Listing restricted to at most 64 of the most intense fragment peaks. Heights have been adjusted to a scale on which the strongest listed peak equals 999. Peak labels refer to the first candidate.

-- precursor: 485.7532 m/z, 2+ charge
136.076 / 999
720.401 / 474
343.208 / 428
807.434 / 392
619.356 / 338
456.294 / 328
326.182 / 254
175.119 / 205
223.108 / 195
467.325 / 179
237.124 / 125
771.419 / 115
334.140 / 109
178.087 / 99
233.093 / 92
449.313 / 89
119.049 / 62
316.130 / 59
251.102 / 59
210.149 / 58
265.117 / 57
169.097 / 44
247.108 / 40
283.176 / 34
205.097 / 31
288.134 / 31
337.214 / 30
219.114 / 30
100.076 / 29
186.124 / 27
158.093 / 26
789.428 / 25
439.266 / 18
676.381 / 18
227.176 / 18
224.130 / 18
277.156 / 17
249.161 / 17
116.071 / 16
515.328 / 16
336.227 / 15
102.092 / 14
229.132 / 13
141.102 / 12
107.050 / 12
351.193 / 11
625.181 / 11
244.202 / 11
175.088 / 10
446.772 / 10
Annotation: y1 +R 175.119, y3 +PA 343.208, y4 +L 456.294, y5 +Y 619.356, y6 +T 720.401, y7 +S 807.434, b2 +YS 251.102, y1-NH3 158.093, y2-NH3 229.132, y3-NH3 326.182, y4-NH3 439.266, y7-H2O 789.428, b2-H2O 233.093, b3-H2O 334.140, a2 223.108, internal PA-CO 141.102, internal PA 169.097, internal TY-CO 237.124, internal TY-H2O 247.108, internal YL-CO 249.161, internal TY 265.117, internal YL 277.156, imm. Y 136.076
Peptide: YSTYLPAR, probability 0.99
Modified residues: none; Chemical formula: C45H67N11O13; Explained intensity: 80%; Bonds covered: 6 of 7; Source protein: Uncharacterized protein (ACA1_142840, L8HBI7)

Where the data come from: Sampled organism(s): Acanthamoeba castellanii str. Neff. The sample: strain: Neff; material: purified mature cyst walls. Proteolysis was carried out with trypsin.